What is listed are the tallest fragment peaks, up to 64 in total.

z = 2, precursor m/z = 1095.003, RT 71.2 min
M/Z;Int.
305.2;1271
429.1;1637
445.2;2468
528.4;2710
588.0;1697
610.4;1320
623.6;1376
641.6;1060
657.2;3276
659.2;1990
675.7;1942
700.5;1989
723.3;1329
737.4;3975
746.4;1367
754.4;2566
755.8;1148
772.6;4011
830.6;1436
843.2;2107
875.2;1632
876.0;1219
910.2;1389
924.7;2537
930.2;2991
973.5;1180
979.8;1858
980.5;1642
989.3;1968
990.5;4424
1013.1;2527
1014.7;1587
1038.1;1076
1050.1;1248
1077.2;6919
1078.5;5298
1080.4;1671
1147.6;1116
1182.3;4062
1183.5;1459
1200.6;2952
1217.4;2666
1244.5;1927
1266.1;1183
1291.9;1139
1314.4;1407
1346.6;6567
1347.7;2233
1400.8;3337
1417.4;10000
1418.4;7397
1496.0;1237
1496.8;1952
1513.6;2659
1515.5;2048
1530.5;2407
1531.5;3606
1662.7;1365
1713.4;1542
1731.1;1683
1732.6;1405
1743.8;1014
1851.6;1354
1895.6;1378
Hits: {"DDSQAAAIAENNNSIM[Oxidation]SFFK": "99%"}
Mods: oxidation on M16
Calculated monoisotopic mass: 2187.9743 Da
Bonds covered: 10 of 19
Taxon: Homo sapiens
Explained peaks: 429.1 = b4-NH3 | 528.4 = y4 | 588.0 = b6 | 657.2 = y5-H2O | 659.2 = b7 | 754.4 = b8-H2O | 772.6 = b8 | 843.2 = b9 | 875.2 = y7 | 989.3 = y8 | 1200.6 = b12 or y10-NH3 | 1217.4 = y10 | 1314.4 = b13 | 1346.6 = y11 | 1347.7 = y11 iso1 | 1417.4 = y12 | 1418.4 = y12 iso1 | 1513.6 = y13-NH3 | 1530.5 = y13 | 1743.8 = y16 | 1895.6 = b18

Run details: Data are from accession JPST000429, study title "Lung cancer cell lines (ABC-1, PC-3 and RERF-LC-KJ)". Source species: Homo sapiens. Experimental condition: strain: RERF-LC-KJ; material: cells; health: lung adenocarcinoma. Proteolytic enzyme: trypsin. Acquisition details: instrument LTQ Orbitrap, fragmentation CID. Expect fragment mass errors of up to 0.5 m/z.